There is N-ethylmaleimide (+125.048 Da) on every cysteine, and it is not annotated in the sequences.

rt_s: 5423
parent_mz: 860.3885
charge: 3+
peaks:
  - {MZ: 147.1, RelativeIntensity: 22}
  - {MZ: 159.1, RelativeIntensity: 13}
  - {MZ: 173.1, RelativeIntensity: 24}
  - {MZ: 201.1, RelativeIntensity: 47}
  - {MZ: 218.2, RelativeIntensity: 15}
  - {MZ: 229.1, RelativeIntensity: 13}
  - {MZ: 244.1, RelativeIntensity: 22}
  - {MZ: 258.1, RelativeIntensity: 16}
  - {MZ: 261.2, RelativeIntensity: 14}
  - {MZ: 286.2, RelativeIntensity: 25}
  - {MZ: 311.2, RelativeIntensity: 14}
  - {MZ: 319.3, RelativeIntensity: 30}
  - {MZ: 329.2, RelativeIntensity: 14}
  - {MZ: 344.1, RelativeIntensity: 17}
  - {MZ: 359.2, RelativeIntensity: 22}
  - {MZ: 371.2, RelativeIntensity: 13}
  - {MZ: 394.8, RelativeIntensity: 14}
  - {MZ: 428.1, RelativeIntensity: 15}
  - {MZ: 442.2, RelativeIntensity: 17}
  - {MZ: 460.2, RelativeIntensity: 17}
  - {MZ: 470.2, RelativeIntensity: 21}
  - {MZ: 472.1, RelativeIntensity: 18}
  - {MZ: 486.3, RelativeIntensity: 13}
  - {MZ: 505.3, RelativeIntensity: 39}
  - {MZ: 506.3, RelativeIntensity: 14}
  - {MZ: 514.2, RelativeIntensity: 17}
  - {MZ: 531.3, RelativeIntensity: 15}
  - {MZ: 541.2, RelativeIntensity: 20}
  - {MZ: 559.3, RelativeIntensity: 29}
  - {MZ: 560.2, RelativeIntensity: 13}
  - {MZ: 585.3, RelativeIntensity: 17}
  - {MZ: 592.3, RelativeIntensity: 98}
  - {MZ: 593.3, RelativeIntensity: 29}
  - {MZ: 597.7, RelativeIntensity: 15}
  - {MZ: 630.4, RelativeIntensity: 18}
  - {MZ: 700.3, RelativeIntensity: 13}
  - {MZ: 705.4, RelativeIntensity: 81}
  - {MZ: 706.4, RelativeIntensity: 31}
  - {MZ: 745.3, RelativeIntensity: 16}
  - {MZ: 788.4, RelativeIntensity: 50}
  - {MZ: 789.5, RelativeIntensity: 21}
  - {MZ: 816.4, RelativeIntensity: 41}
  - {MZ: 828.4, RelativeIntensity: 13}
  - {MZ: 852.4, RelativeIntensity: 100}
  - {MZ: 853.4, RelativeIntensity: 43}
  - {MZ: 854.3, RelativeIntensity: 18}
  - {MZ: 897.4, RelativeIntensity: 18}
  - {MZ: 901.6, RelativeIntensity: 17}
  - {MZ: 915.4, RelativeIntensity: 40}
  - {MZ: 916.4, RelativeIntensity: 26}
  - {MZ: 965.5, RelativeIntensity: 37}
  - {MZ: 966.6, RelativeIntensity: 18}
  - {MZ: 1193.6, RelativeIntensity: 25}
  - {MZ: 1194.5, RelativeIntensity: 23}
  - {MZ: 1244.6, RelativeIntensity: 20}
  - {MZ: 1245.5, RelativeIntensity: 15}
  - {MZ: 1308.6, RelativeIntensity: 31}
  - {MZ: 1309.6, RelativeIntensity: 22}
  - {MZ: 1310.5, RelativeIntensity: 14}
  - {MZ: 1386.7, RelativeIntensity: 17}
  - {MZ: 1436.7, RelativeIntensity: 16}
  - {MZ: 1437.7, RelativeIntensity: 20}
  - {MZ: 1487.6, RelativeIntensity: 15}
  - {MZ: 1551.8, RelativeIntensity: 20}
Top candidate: AEGSDVAN(+0.98)AVLDGADCIM(+15.99)LSGETAK, probability 98%
Mods: deamidation on N8 and oxidation on M18
Precursor error: +0.9 ppm
Share of listed intensity explained: 68%
Bonds covered: 20 of 24
Measured neutral mass: 2578.144 Da
Interpreted peaks: y1 at 147.1, y2 at 218.2, y3 at 319.3, y5 at 505.3, y6 at 592.3, y7 at 705.4, y8 at 852.4, y9 at 965.5, y10 at 1193.6, y11 at 1308.6, y13 at 1436.7, y14 at 1551.8, b2 at 201.1, b3 at 258.1, b5 at 460.2, b6 at 559.3, b7 at 630.4, b8 at 745.3, b9 at 816.4, b10 at 915.4, b15 at 1386.7, b5-H2O at 442.2, b6-H2O at 541.2, b10-H2O at 897.4, a2 at 173.1, a6 at 531.3, y5 isotope at 506.3, b6 isotope at 560.2, y6 isotope at 593.3, y7 isotope at 706.4, y8 isotope at 853.4, b10 isotope at 916.4, y9 isotope at 966.6, y10 isotope at 1194.5, y11 isotope at 1309.6

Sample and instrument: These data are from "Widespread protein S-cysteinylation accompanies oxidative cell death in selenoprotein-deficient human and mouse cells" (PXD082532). The study's record names Homo sapiens and Mus musculus. Recorded for this sample: extract: in-gel tryptic digest. Digestion: trypsin. Acquired on Orbitrap Fusion Lumos with HCD. Low-resolution MS/MS; allow 0.5 m/z on fragment masses.